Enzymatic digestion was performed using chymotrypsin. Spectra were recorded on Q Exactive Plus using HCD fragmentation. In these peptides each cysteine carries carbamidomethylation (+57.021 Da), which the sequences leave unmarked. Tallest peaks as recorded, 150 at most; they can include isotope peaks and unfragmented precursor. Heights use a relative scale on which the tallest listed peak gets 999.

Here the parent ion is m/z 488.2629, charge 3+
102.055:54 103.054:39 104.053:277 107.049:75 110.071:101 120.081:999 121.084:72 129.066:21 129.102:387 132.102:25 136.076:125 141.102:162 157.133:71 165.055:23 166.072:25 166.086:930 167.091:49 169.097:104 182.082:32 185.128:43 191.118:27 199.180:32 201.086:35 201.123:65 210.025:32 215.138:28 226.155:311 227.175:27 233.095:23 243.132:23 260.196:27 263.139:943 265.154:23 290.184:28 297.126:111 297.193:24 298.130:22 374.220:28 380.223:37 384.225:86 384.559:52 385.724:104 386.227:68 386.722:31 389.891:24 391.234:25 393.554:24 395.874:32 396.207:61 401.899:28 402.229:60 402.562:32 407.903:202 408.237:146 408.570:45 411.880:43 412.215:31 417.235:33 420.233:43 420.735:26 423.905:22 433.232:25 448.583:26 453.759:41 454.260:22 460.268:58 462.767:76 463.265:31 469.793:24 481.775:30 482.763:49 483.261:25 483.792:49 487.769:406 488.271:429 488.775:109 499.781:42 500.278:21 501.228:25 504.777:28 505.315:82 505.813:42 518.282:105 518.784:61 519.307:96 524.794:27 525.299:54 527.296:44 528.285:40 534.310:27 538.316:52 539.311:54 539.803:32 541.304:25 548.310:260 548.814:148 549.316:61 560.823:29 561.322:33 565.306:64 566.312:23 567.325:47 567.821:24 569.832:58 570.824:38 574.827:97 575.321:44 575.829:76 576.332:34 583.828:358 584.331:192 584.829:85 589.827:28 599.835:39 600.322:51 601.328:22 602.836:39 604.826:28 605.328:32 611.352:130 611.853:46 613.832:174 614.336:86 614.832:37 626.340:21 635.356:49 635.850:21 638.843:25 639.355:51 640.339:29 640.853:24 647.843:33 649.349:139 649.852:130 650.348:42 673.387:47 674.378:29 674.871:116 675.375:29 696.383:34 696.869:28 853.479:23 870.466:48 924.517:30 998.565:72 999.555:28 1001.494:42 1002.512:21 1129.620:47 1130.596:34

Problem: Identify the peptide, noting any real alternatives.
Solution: APKVREKDIEMF (very high, 99%)

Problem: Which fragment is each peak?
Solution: y1 166.086; y2 297.126; y10^2 647.843; b2 169.097; b3 297.193; b8 924.517; b8^2 462.767; b9^2 519.307; b10^2 583.828; b11^2 649.349; y10-H2O^2 638.843; b8-H2O^2 453.759; b10-H2O^2 574.827; b10-NH3^2 575.321; b11-H2O^2 640.339; a2 141.102; immonium E 102.055; immonium M 104.053; immonium F 120.081; immonium F 13C 121.084; y1 13C 167.091; y2 13C 298.130; b8-H2O^2 13C 454.260; b8^2 13C 463.265; b10^2 13C 584.331; b10^2 13C2 584.829; b11^2 13C 649.852; b11^2 13C2 650.348

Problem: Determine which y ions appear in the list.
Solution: y1, y2 and y10.

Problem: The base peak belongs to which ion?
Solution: The peak at m/z 120.081 is immonium F: the immonium ion of phenylalanine.

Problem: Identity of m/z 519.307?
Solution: Identity of m/z 519.307: b9^2 - the first 9 residues (APKVREKDI), charge 2+.